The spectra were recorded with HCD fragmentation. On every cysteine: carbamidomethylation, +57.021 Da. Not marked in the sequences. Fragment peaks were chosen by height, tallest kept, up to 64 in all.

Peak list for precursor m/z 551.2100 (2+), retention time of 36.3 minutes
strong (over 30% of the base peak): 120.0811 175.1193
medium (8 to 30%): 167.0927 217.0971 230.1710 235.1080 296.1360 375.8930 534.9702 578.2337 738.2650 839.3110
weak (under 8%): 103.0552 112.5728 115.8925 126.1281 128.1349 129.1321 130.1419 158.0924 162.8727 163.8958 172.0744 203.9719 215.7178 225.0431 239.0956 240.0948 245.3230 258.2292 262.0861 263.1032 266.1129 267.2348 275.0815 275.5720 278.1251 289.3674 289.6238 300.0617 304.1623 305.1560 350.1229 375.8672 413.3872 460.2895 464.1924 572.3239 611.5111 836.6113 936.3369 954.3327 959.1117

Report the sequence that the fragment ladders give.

The precursor at m/z 551.2100, charge 2+, has a neutral mass of 1100.405 Da.

The y-ion series, read from the C-terminus, with a start of 19.018 (water plus a proton):
y1 175.1193: +156.1015 = R
y2 304.1623: +129.0430 = E
y3 464.1924: +160.0301 = C(+57.02)
y4 578.2337: +114.0413 = N
y5 738.2650: +160.0313 = C(+57.02)
y6 839.3110: +101.0460 = T
y7 954.3327: +115.0217 = D
From the last y ion to the intact peptide (MH+): 147.08 = F

The matched peptide reads FDTCNCER and has a calculated mass of 1100.402 Da.

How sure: 0.99
Interpreted peaks: 120.0811 imm(F) | 158.0924 y(1)-NH3 | 175.1193 y(1) | 235.1080 a(2) | 262.0861 internal-TC | 263.1032 b(2) | 275.0815 internal-CN | 289.6238 y(4)²⁺ | 304.1623 y(2) | 464.1924 y(3) | 578.2337 y(4) | 738.2650 y(5) | 839.3110 y(6) | 936.3369 y(7)-H2O | 954.3327 y(7)